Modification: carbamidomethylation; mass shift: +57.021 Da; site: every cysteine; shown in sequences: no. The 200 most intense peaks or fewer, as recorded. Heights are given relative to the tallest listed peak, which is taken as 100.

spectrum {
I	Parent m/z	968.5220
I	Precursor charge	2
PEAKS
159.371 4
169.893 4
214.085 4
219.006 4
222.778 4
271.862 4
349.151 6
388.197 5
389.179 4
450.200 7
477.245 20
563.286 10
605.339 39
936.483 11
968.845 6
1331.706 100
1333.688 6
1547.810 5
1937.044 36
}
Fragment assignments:
349.15: int(YNA)
388.20: b3-18
389.18: b3-17
450.20: y4
477.25: b4
563.29: y5
605.34: b5
936.48: y8
1331.71: y12
Best match: KYNAKPGQLPYILMGDK [90%]
Calculated monoisotopic mass: 1935.0288 Da
Mass error: +0.3 ppm
Share of listed intensity explained: 72%
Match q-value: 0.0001
Protein's organism: Nitrososphaera viennensis
Precursor neutral mass: 1935.029 Da
Residues whose order the peaks leave open: K1-A4, P6-L9, P10-I12, M14-K17

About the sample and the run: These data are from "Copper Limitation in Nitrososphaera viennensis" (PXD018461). The material is from Nitrososphaera viennensis EN76. Recorded for this sample: strain: EN76; material: cells; treatment: copper limitation (TETA chelator); time: 13 days; extract: TRIzol protein extract. The protein sample was treated with trypsin for digestion. Measurements were performed with Q Exactive Plus as the instrument. Note that fragments of known charge are reported as if singly charged.